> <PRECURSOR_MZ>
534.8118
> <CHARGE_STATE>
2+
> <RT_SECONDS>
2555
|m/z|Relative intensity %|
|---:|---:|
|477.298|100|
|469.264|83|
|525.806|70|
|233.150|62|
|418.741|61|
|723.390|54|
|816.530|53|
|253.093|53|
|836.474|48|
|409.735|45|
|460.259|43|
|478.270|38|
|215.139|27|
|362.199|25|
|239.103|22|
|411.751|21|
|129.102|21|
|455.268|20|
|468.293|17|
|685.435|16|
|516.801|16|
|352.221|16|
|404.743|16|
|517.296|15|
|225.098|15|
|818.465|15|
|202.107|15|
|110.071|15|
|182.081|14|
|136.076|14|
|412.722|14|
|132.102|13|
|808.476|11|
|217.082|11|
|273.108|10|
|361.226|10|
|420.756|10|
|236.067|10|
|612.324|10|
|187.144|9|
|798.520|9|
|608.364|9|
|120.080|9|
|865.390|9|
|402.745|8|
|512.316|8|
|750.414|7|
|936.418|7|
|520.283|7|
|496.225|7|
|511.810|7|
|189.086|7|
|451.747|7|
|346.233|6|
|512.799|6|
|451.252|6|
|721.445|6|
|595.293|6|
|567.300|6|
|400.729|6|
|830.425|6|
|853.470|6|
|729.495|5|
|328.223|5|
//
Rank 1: DHSRVKLTL
Confidence: high
Calculated mass: 1067.6087 Da | Share of listed intensity explained: 66% | Cleavages seen: 8 of 8 | Organism: Homo sapiens
Interpreted peaks: 110.071 [imm H], 132.102 [y1], 215.139 [y2-H2O], 225.098 [a2], 233.150 [y2], 253.093 [b2], 328.223 [y3-H2O], 346.233 [y3], 362.199 [b6++], 409.735 [b7-H2O++], 418.741 [b7++], 460.259 [b8-H2O++], 468.293 [y8-H2O++], 469.264 [b8++], 477.298 [y8++], 496.225 [b4], 525.806 [prec-H2O++], 567.300 [a5], 595.293 [b5], 723.390 [b6], 729.495 [y6], 798.520 [y7-H2O], 808.476 [a7], 816.530 [y7], 818.465 [b7-H2O], 836.474 [b7]

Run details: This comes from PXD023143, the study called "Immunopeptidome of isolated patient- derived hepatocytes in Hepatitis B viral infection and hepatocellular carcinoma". Sample origin: Homo sapiens. Sample details: extract: HLA-I bound peptides (immunoprecipitation). The peptides were measured without protease digestion. Instrument used: Orbitrap Fusion Lumos. Fragmentation used: HCD.